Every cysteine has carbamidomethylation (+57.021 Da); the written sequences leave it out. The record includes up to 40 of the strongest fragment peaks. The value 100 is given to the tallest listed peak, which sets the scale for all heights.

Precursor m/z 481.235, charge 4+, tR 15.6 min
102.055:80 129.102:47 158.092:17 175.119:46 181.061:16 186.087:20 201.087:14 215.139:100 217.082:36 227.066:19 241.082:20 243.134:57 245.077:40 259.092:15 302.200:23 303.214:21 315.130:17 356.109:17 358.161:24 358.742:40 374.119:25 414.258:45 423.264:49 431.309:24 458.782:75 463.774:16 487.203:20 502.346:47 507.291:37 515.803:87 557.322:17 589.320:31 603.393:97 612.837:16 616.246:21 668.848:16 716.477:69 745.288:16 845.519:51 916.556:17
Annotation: 175.119 (y1) | 303.214 (y2) | 431.309 (y3) | 502.346 (y4) | 603.393 (y5) | 302.200 (y5(2+)) | 716.477 (y6) | 358.742 (y6(2+)) | 845.519 (y7) | 423.264 (y7(2+)) | 916.556 (y8) | 458.782 (y8(2+)) | 515.803 (y9(2+)) | 589.320 (y10(2+)) | 243.134 (b2) | 358.161 (b3) | 487.203 (b4) | 616.246 (b5) | 745.288 (b6) | 158.092 (y1-17) | 414.258 (y7-18(2+)) | 507.291 (y9-17(2+)) | 557.322 (y10-64(2+)) | 215.139 (a2) | 186.087 (internal NA) | 201.087 (internal AE) | 217.082 (internal ED-28) | 227.066 (internal ED-18) | 241.082 (internal EE-18) | 245.077 (internal ED) | 259.092 (internal EE) | 315.130 (internal NAE) | 356.109 (internal EDE-18) | 374.119 (internal EDE) | 102.055 (E immonium)
Proposed peptides:
- LEDEEEM[Oxidation]NAELTAKKR: high, 99%
PTMs: oxidation on M7
Chemical formula: C78H132N22O32S
Monoisotopic mass: 1920.9099 Da
Cleavages seen: 14 of 15
Order taken from the database: L1-E2

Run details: The sample material stems from Homo sapiens. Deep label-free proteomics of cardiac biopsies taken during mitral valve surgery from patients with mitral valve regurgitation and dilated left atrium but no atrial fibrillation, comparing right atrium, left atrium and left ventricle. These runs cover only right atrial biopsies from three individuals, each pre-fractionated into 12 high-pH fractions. Conditions of this sample: material: right atrium biopsy; clinical group: mitral valve regurgitation; fraction: 6. Cleavage enzyme: trypsin. Measured on Q Exactive (HCD).